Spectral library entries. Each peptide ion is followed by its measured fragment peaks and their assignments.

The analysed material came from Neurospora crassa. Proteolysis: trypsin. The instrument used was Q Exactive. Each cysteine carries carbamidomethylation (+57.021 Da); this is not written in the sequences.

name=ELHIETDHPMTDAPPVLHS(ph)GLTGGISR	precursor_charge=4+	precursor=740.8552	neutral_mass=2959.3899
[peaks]
102.056, 306 a1
110.072, 10000 Imm-H
120.081, 1078
129.103, 793
136.062, 248
138.067, 266
141.102, 459 internal AP-CO
152.057, 295
153.103, 1094
158.093, 255 y1-NH3
166.061, 278
169.098, 597 internal AP
169.134, 391 internal PV-CO
175.119, 1062 y1
184.074, 265
195.113, 293 internal PP
197.129, 605 internal PV
201.106, 1433 internal PM-CO
207.087, 263
215.140, 1396 a2
217.082, 252 internal TD
223.156, 977 internal LH-CO
225.099, 271
229.100, 707 internal PM
234.124, 338
251.151, 1318 internal LH
262.151, 349 y2
266.187, 432
294.182, 922 internal PPV
302.719, 437
330.148, 260 internal PMT
334.188, 332
362.183, 1901 b6 2+
367.167, 378
380.193, 2566 b3
406.244, 444
407.269, 548
445.176, 506 internal PMTD
447.271, 302 internal PVLH
474.752, 253
475.267, 533 b4-H2O
479.226, 392 b8-H2O 2+
483.183, 257 internal ETDH
483.760, 1588 y10-H3PO4 2+
488.228, 426 b8 2+
489.282, 790 y5
493.276, 618 b4
516.210, 470 internal PMTDA
532.749, 944 y10 2+
540.303, 393 y11-H3PO4 2+
589.264, 399
590.328, 1207 y6
596.265, 837
604.314, 393 b5-H2O
622.318, 394 b5
624.771, 555
630.347, 527
638.367, 372 y13-H3PO4 2+
670.341, 289
673.292, 345
677.887, 255
678.377, 297
679.337, 801
686.891, 2344 y14-H3PO4 2+
695.897, 319
701.309, 473 b12-H2O 2+
703.417, 341 y7
705.344, 325 b6-H2O
709.716, 372
710.313, 358 b12 2+
722.414, 429 y15-H3PO4 2+
729.397, 474
733.330, 480
735.882, 911 y14 2+
736.827, 583 b13-H2O 2+
745.833, 816 b13 2+
760.432, 1490 y8
771.391, 452 y15 2+
794.353, 341 b14 2+
808.440, 249
811.480, 939
820.388, 660 b7-H2O
829.455, 2018 y9-H3PO4
838.396, 634 b7
839.414, 305
842.964, 424
847.469, 402
857.449, 356
879.437, 284 y17 2+
911.483, 334
927.437, 447 y9
947.453, 281 a8
957.445, 425 b8-H2O
966.514, 1384 y10-H3PO4
975.456, 386 b8
1079.608, 502 y11-H3PO4
1080.598, 264
1275.730, 397 y13-H3PO4
1276.696, 318
1372.783, 277 y14-H3PO4
END
Reliability: very high

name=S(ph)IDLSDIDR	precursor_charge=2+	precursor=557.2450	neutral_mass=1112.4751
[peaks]
101.072, 194
110.072, 1078
110.097, 299
112.087, 734 Imm-R-NH3
115.087, 444
116.071, 274
120.081, 378
126.092, 1447
127.124, 732
129.103, 739
130.087, 230
136.076, 325
138.092, 381
140.011, 183 a1
147.112, 267
155.118, 10000
157.109, 235 y1-H2O
158.093, 1078 y1-NH3
173.129, 1150 internal LS-CO
175.119, 7261 y1
183.113, 1820 b2-H3PO4
183.149, 255
197.128, 298
201.124, 2014 internal LS
203.065, 212 internal SD
207.619, 415
207.643, 2031
210.125, 455
226.155, 332
228.846, 208
229.119, 1112 internal ID
238.118, 258
252.135, 1754
253.095, 1409 a2
270.146, 366
273.119, 878 y2-NH3
280.130, 3147
281.091, 253 b2
290.145, 700 y2
298.140, 7041 b3-H3PO4
302.710, 1262
313.198, 444
316.149, 420 internal DLS
325.289, 225
383.229, 281
393.421, 189
403.231, 3984 y3
411.223, 297 b4-H3PO4
431.177, 447 internal DLSD
501.228, 217 y4-NH3
508.277, 266
518.258, 2355 y4
605.291, 6460 y5
642.861, 391
700.363, 283 y6-H2O
718.374, 4736 y6
815.386, 417 y7-H2O
816.378, 275 y7-NH3
833.403, 5645 y7
1132.688, 197
END
Reliability: very high

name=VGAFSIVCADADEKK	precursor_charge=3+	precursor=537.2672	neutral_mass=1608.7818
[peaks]
101.071, 966
102.056, 671 Imm-E
103.055, 329
104.054, 293
110.072, 4749
112.088, 619
115.087, 518
116.071, 359
120.081, 10000 Imm-F
129.067, 483
129.103, 4512 a2
130.087, 931 y1-NH3
133.043, 672 Imm-C(cam)
136.063, 403
136.076, 3313
141.103, 378
143.118, 573
147.113, 1514 y1
155.119, 299
157.097, 1613 b2
158.092, 486
159.077, 316
167.056, 538
167.081, 509
169.109, 403
169.134, 302
171.114, 286
173.129, 1098
175.119, 2020
183.107, 525
183.150, 407
184.074, 349
185.092, 426
185.165, 627
187.145, 1077
191.118, 497
192.103, 297
197.129, 451
201.124, 799
211.145, 279
213.160, 271
215.140, 610
217.099, 579
219.113, 310
226.155, 378
227.139, 726
228.136, 414 b3
232.142, 322
235.110, 568
240.134, 566
244.166, 1396
253.094, 357
258.146, 257
265.665, 347
275.208, 475 y2
277.119, 276
281.052, 260
282.654, 373
299.063, 1459
301.060, 412
302.715, 762
311.173, 443
322.188, 271
323.174, 286
330.182, 266
331.655, 535
337.209, 284
339.201, 1149
340.167, 1378
341.182, 1425
345.155, 470
347.103, 363 internal CAD
365.206, 1230
388.185, 326
402.216, 314
404.248, 323 y3
408.247, 385
410.241, 1882
416.038, 564
419.240, 370
436.244, 806
442.277, 359
458.240, 281
506.271, 378
519.279, 272 y4
530.316, 296
555.276, 288
590.314, 472 y5
620.318, 777
627.359, 327
648.333, 272
679.329, 908
705.349, 365 y6
735.355, 460
747.399, 295
776.379, 512 y7
790.423, 368
806.386, 334
936.416, 798 y8
1035.483, 587 y9
END
Reliability: very high

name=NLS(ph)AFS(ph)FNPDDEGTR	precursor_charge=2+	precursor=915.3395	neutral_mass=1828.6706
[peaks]
101.072, 1338
102.056, 952 Imm-E
104.053, 1017
110.072, 4785
115.087, 935
120.081, 3208 Imm-F
129.103, 3411
130.087, 1169
136.076, 2217
141.103, 899
143.118, 765
147.113, 2034
152.057, 869
153.102, 876
155.082, 1134
155.118, 1215
157.134, 2255
158.093, 973 y1-NH3
167.082, 1938
169.098, 1224
169.134, 962
171.113, 3491
175.119, 4229 y1
183.113, 1729
183.150, 2576
185.092, 1044
185.129, 2058
195.077, 823
195.113, 814
197.129, 1420
199.108, 2917
200.140, 4321 a2
208.175, 822
211.109, 752 b2-NH3
211.143, 2064
215.140, 1134
218.151, 1017
226.118, 1203
228.134, 3086 b2
234.146, 932
238.120, 829
242.150, 810
250.120, 1307
254.155, 1224
268.132, 1179
280.130, 3188
280.167, 3628
287.117, 4590
288.132, 1511
294.183, 1190
296.125, 812
296.198, 850
297.156, 6230 b3-H3PO4
311.172, 1461
312.193, 1729
313.190, 866
323.173, 1219
328.198, 1505
331.199, 4492
333.190, 2395 y3
353.187, 1168
356.195, 889
357.157, 891
363.205, 1227
365.257, 1173
367.235, 770
368.193, 1677 b4-H3PO4
381.214, 10000
393.251, 1259
444.221, 1100 y4-H2O
462.231, 4158 y4
466.306, 1517
476.292, 1226
485.282, 790
494.299, 2727
502.208, 1370
504.225, 784
577.258, 2705 y5
601.272, 927
703.802, 1122
765.338, 784
789.338, 6890 y7
835.399, 869
849.416, 1462
849.753, 1001
857.370, 914
857.873, 1093
866.381, 2269
875.385, 809
886.382, 2561
903.378, 2178 y8
930.411, 920
955.416, 2085
1050.465, 940
1064.551, 924
1119.470, 1659 y10-H3PO4
1121.485, 973
1139.499, 773
1266.544, 1338 y11-H3PO4
1337.581, 1087 y12-H3PO4
END
Reliability: very high